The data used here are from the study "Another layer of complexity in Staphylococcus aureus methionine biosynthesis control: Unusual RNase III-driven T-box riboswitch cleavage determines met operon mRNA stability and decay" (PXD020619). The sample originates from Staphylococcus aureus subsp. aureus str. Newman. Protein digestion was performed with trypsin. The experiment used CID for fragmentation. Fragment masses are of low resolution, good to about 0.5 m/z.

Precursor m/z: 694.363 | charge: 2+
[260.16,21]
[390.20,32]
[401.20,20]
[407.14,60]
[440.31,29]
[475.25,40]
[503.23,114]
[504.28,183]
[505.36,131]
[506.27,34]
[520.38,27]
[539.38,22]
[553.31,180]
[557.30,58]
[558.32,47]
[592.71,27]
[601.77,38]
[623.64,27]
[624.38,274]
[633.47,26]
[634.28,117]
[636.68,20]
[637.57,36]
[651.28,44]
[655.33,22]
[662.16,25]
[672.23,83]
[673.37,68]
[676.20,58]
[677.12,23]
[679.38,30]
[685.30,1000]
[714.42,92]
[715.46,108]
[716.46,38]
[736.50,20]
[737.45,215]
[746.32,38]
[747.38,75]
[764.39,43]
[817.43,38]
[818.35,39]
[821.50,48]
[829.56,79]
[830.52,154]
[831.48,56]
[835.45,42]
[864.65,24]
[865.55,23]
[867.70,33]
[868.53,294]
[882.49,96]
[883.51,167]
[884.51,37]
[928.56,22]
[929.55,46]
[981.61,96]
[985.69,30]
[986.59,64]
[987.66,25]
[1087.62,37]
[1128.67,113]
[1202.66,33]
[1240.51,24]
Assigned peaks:
260.16	b2
390.20	b3-NH3
407.14	b3
503.23	b4-NH3
520.38	b4
553.31	y5
624.38	y6
634.28	b5-NH3
651.28	b5
685.30	precursor-H2O²⁺
737.45	y7
746.32	b6-H2O
747.38	b6-NH3
764.39	b6
817.43	b7-H2O
818.35	b7-NH3
835.45	b7
868.53	y8
981.61	y9
1087.62	b10-NH3
1128.67	y10
Candidates:
- QMFIMLAPTAEK(+8.01) 0.99
Chemical formula: C56[13C]6H102N12[15N]2O17S2; Monoisotopic mass: 1386.7131 Da; Bonds covered: 6 of 11